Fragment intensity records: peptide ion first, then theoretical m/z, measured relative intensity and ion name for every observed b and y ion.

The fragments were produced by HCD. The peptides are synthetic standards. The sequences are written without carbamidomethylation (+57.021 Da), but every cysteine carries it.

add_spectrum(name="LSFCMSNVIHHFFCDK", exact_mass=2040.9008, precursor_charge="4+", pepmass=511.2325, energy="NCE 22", ms2={
    147.113: (1, "y1"),
    201.123: (19, "b2"),
    358.657: (2, "y5²⁺"),
    401.531: (2, "y9³⁺"),
    439.545: (2, "y10³⁺"),
    468.556: (2, "y11³⁺"),
    495.716: (15, "y7²⁺"),
    508.222: (12, "b4"),
    512.236: (5, "y12³⁺"),
    552.258: (35, "y8²⁺"),
    565.579: (29, "y13³⁺"),
    601.792: (17, "y9²⁺"),
    614.602: (100, "y14³⁺"),
    639.263: (2, "b5"),
    643.613: (83, "y15³⁺"),
    658.814: (32, "y10²⁺"),
    702.330: (33, "y11²⁺"),
    767.850: (31, "y12²⁺"),
    840.338: (6, "b7"),
    847.865: (33, "y13²⁺"),
    853.366: (5, "y6")
})

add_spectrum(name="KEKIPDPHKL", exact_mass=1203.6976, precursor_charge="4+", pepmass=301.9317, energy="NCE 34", ms2={
    132.102: (9, "y1"),
    199.132: (5, "y3²⁺"),
    247.658: (100, "y4²⁺"),
    258.145: (24, "b2"),
    260.197: (51, "y2"),
    298.692: (3, "b5²⁺"),
    353.698: (11, "y6²⁺"),
    386.240: (15, "b3"),
    397.256: (79, "y3"),
    494.309: (30, "y4"),
    499.324: (7, "b4"),
    537.309: (3, "b9²⁺"),
    609.336: (4, "y5")
})

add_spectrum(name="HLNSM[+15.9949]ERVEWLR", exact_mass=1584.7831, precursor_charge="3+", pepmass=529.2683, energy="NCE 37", ms2={
    175.119: (100, "y1"),
    251.150: (63, "b2"),
    288.203: (10, "y2"),
    429.751: (13, "y6²⁺"),
    452.225: (7, "b4"),
    474.282: (22, "y3"),
    494.272: (10, "y7²⁺"),
    556.761: (5, "b9²⁺"),
    567.790: (3, "y8²⁺"),
    603.325: (21, "y4"),
    668.327: (21, "y10²⁺"),
    702.393: (15, "y5"),
    706.343: (4, "b11²⁺"),
    724.869: (16, "y11²⁺")
})

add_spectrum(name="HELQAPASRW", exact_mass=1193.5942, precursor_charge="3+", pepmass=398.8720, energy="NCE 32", ms2={
    205.097: (30, "y1"),
    267.109: (61, "b2"),
    308.664: (32, "y5²⁺"),
    380.193: (42, "b3"),
    448.230: (27, "y3"),
    508.251: (36, "b4"),
    519.267: (70, "y4"),
    579.289: (14, "b5"),
    616.320: (100, "y5")
})

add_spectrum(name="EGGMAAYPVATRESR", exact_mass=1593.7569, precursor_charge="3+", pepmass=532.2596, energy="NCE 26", ms2={
    175.119: (1, "y1"),
    187.071: (2, "b2"),
    244.093: (5, "b3"),
    262.151: (4, "y2"),
    324.675: (1, "y5²⁺"),
    360.193: (1, "y6²⁺"),
    375.133: (1, "b4"),
    391.194: (1, "y3"),
    409.728: (1, "y7²⁺"),
    446.170: (1, "b5"),
    458.254: (34, "y8²⁺"),
    517.208: (1, "b6"),
    539.786: (56, "y9²⁺"),
    547.295: (1, "y4"),
    575.304: (100, "y10²⁺"),
    610.823: (94, "y11²⁺"),
    648.342: (1, "y5"),
    667.314: (1, "b13²⁺"),
    676.343: (6, "y12²⁺"),
    680.271: (1, "b7"),
    704.854: (11, "y13²⁺"),
    719.379: (1, "y6"),
    733.364: (6, "y14²⁺"),
    915.501: (1, "y8")
})